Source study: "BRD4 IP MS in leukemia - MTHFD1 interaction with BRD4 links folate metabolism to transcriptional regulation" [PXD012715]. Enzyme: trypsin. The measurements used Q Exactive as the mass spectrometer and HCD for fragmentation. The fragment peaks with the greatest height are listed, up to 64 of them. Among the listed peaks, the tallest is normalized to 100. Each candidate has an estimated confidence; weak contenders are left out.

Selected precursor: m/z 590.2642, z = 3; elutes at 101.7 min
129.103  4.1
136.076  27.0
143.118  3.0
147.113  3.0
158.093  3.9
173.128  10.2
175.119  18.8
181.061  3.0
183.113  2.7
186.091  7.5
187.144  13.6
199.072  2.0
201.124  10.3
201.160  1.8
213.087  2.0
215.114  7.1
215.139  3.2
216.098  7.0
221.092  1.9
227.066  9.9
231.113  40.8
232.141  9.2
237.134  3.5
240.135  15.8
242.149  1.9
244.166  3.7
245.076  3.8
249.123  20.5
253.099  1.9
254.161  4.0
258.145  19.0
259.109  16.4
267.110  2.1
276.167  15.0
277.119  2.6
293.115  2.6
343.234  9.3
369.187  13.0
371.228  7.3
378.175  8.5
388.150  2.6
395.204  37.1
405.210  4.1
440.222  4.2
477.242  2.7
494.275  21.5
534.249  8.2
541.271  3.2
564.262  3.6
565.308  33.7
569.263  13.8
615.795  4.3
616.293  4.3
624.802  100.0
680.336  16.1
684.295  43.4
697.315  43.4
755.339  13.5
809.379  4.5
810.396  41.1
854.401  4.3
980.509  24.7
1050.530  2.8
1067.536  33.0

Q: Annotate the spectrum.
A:
ion	m/z
imm(Y)	136.076
y1-NH3	158.093
y1	175.119
int(DP)	213.087
y2-NH3	215.114
int(YG)	221.092
int(ED-H2O)	227.066
y2	232.141
int(ED)	245.076
a2	249.123
int(PR)	254.161
b2-H2O	259.109
b2	277.119
int(DPR)	369.187
y3-NH3	378.175
b3-H2O	388.150
y3	395.204
int(PRDA)	440.222
y4-NH3	477.242
y4	494.275
y5	565.308
y11-H2O^2	615.795
y11-NH3^2	616.293
y11^2	624.802
y6	680.336
int(PRDAED)	684.295
y7	809.379

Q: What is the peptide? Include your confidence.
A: {"EFEDPRDAEDAVYGR": "confident"}

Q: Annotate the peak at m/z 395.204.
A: Peak at m/z 395.204, assigned y3: the last 3 residues (YGR), charge 1+.